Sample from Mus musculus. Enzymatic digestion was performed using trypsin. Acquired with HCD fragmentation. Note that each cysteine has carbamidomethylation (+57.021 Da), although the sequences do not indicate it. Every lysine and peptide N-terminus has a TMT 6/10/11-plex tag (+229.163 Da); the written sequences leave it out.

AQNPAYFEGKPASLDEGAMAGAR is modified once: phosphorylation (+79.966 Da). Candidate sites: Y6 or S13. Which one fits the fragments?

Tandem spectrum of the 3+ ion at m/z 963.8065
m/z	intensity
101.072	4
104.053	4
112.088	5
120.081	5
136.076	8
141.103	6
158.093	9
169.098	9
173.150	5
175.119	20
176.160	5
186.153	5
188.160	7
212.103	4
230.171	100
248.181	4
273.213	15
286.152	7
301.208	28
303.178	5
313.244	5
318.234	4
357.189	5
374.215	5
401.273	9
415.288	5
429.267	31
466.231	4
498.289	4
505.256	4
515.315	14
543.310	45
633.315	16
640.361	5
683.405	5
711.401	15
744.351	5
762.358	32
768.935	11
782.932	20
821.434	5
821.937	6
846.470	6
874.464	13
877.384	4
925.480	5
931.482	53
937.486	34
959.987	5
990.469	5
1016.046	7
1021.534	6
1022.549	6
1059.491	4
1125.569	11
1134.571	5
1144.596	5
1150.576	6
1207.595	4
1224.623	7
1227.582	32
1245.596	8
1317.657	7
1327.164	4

Localized to S13: AQNPAYFEGKPAS(+79.97)LDEGAMAGAR. Putting the modification on S13 matches b10(2+) at 782.932, b6 at 874.464 and b8 at 1150.576; putting it on Y6 does not.

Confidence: 99%
Fragment assignments:
101.072	imm. Q
104.053	imm. M
112.088	imm. R-NH3
120.081	imm. F
136.076	imm. Y
141.103	int(PA-CO)
158.093	y1-NH3
169.098	int(PA)
175.119	y1
212.103	int(NP)
230.171	intact tag
273.213	a1
286.152	y3-NH3
301.208	b1
303.178	y3
357.189	y4-NH3
374.215	y4
401.273	a2
415.288	int(GK)
429.267	b2
505.256	y5
515.315	a3
543.310	b3
633.315	y7
640.361	b4
683.405	a5
711.401	b5
744.351	y8-H2O
762.358	y8
782.932	b10(2+)
821.434	y15-H3PO4(2+)
821.937	y15-H3PO4(2+) 13C
846.470	a6
874.464	b6
877.384	y9
990.469	y10
1021.534	b7
1059.491	y11-H3PO4
1150.576	b8
1207.595	b9
1227.582	y13-H3PO4